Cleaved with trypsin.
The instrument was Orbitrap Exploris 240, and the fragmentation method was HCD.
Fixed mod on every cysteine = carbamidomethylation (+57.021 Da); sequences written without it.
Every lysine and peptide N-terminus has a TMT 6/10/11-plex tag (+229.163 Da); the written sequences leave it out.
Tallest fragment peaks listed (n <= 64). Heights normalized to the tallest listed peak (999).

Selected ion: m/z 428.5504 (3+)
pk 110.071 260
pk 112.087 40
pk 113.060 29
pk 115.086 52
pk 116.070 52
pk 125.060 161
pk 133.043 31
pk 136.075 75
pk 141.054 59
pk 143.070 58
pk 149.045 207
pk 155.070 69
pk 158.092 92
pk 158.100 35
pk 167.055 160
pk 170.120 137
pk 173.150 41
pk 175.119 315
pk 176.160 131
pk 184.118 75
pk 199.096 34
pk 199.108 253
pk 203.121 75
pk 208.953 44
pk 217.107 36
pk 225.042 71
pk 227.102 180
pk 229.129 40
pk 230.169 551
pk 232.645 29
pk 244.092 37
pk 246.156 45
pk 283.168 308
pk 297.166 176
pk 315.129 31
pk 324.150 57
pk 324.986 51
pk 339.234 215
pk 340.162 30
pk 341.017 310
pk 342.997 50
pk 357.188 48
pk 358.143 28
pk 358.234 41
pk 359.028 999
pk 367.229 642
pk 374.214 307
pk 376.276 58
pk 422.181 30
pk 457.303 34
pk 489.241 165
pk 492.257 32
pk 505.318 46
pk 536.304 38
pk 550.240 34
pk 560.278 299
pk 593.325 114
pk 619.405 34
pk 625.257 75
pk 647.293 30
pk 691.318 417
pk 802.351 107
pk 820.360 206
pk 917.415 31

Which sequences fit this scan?
HPEMADQAR
P(correct): 0.99
Other contenders: none in contention

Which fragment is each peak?
175.119 (y1 +R) | 246.156 (y2 +A) | 374.214 (y3 +Q) | 489.241 (y4 +D) | 560.278 (y5 +A) | 691.318 (y6 +M) | 820.360 (y7 +E) | 917.415 (y8 +P) | 367.229 (b1 +H) | 184.118 (b1++) | 232.645 (b2++ +P) | 593.325 (b3 +E) | 297.166 (b3++) | 158.092 (y1-NH3) | 229.129 (y2-NH3) | 357.188 (y3-NH3) | 802.351 (y7-H2O) | 339.234 (a1) | 199.108 (int. PE-CO) | 227.102 (int. PE) | 244.092 (int. DQ) | 315.129 (int. ADQ) | 358.143 (int. PEM) | 110.071 (imm(H)) | 112.087 (imm(R-NH3)) | 230.169 (tag ion)